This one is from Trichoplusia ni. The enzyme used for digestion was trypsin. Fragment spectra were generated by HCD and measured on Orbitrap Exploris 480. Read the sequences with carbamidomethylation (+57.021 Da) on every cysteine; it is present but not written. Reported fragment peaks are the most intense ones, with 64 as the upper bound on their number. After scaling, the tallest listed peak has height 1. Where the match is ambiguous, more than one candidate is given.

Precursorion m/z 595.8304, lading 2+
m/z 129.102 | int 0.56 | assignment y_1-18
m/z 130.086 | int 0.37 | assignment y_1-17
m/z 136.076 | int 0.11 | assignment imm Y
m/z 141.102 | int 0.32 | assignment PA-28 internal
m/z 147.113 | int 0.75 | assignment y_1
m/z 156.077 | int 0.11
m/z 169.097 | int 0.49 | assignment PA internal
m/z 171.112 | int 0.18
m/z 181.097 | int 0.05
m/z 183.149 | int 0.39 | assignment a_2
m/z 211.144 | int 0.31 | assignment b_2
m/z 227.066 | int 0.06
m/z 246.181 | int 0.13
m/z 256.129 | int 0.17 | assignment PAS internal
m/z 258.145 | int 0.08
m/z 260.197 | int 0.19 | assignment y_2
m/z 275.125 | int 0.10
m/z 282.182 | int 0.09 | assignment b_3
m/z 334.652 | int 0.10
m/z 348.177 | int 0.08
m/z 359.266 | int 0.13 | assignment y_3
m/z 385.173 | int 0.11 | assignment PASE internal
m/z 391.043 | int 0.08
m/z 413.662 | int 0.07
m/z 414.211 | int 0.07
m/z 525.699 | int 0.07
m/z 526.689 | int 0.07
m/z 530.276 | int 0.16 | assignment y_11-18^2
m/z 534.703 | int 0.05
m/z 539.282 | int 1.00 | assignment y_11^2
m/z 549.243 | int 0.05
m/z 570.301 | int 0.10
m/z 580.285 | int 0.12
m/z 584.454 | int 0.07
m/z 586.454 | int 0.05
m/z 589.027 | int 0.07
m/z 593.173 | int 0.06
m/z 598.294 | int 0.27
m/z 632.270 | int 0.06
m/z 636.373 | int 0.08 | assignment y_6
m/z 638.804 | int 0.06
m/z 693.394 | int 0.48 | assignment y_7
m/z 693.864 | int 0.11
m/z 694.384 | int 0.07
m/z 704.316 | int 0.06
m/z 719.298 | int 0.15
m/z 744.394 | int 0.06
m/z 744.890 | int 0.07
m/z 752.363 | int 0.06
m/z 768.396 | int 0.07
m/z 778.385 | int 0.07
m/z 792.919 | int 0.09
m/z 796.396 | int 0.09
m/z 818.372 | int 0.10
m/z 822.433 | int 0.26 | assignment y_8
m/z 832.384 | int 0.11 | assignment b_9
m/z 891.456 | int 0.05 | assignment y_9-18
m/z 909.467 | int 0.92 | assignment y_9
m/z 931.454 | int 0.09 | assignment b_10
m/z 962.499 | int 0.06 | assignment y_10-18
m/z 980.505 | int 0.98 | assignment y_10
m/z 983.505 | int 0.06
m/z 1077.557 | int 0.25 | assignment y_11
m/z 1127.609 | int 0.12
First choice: LPASEGGGYVLK
Estimated probability: 90%
Formula: C54H87N13O17 | Bonds covered: 9 of 11 | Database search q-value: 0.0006 | Protein match: dual-specificity kinase (LOC113495965, A0A7E5VR02) | Species: Trichoplusia ni | Precursor neutral mass: 1189.646 Da | Stretches of unproven order: G7-Y9